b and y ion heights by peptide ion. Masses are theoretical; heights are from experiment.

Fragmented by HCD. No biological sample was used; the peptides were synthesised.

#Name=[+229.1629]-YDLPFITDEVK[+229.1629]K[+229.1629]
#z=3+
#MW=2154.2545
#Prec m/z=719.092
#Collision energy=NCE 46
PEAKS
508.26[999] b2; 621.34[280] b3; 376.28[160] y1; 393.23[110] b1
865.47[90] b5; 481.33[50] y4++; 733.53[50] y2; 1177.72[40] y6
416.80[20] y3++; 589.36[20] y6++; 767.97[20] y9++; 832.60[20] y3
961.64[20] y4; 978.55[20] b6; 1076.67[20] y5; 1194.62[20] b8
645.91[10] y7++

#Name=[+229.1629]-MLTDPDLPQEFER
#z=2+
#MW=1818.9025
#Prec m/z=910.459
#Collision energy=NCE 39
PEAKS
690.37[999] b4; 918.47[899] y7; 1130.55[779] y9; 361.21[729] b1
902.45[509] b6; 175.12[490] y1; 474.29[260] b2; 805.38[220] y6
451.23[170] y3; 575.34[150] b3; 1015.53[110] b7; 304.16[40] y2
580.27[40] y4; 1346.62[30] y11; 1459.71[30] y12

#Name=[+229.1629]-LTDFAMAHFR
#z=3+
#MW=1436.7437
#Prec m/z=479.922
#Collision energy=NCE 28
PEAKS
559.33[999] b3; 530.28[849] y4; 661.32[599] y5; 777.43[569] b5
706.40[549] b4; 459.25[519] y3; 331.17[320] y5++; 230.13[260] y3++
265.65[220] y4++; 322.19[220] y2; 732.36[170] y6; 366.68[150] y6++
440.22[150] y7++; 175.12[110] y1; 908.47[80] b6; 343.25[50] b1
444.30[50] b2; 979.51[50] b7; 558.79[30] b8++; 879.43[10] y7

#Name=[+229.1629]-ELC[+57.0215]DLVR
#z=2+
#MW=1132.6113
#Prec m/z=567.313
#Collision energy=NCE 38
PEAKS
747.35[999] b4; 387.27[659] y3; 175.12[629] y1; 860.44[290] b5
359.21[220] b1; 775.41[150] y6; 472.30[140] b2; 959.51[90] b6
632.33[70] b3; 662.33[50] y5; 274.19[40] y2; 502.30[40] y4

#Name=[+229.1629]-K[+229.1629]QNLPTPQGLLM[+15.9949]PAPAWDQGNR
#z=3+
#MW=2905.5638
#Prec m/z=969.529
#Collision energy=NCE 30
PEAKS
1111.53[999] y10; 825.01[599] b11++; 768.47[549] b10++; 898.53[420] b12++
570.86[410] b6++; 943.44[400] y8; 711.93[320] b9++; 1140.71[320] b6
942.61[250] b4; 471.81[240] b4++; 474.24[230] y4; 683.42[180] b8++
1258.56[180] y11; 472.22[110] y8++; 883.94[100] y16++; 415.27[90] b3++
556.27[80] y10++; 829.53[80] b3; 982.57[70] b14++; 1371.65[70] y12
589.27[60] y5; 1014.48[60] y9; 775.35[50] y6; 1365.83[50] b8
175.12[40] y1; 520.34[40] b5++; 629.79[40] y11++; 1535.93[40] b10
587.43[30] b1; 846.39[30] y7; 1422.85[30] b9; 1649.02[30] b11
1766.86[30] y16; 346.18[20] y3; 507.74[20] y9++; 715.49[20] b2
1541.75[20] y14; 1066.62[10] b16++; 1217.17[10] b18++; 1796.05[10] b12

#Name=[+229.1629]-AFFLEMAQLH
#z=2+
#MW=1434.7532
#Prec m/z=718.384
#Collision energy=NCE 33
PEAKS
156.08[999] y1; 837.47[819] b5; 1167.61[490] b8; 1039.55[460] b7
968.51[410] b6; 269.16[290] y2; 708.43[220] b4; 595.34[200] b3
1280.69[140] b9; 448.28[110] b2; 301.21[60] b1; 468.26[40] y4
599.30[40] y5; 397.22[20] y3

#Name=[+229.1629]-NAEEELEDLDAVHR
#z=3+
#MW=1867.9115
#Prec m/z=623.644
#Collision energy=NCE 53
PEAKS
544.29[999] b3; 344.21[899] b1; 415.25[799] b2; 175.12[789] y1
673.34[549] b4; 482.28[390] y4; 802.38[210] b5; 312.18[190] y2
597.31[120] y5; 411.25[90] y3; 710.39[50] y6; 825.42[30] y7
156.59[10] y2++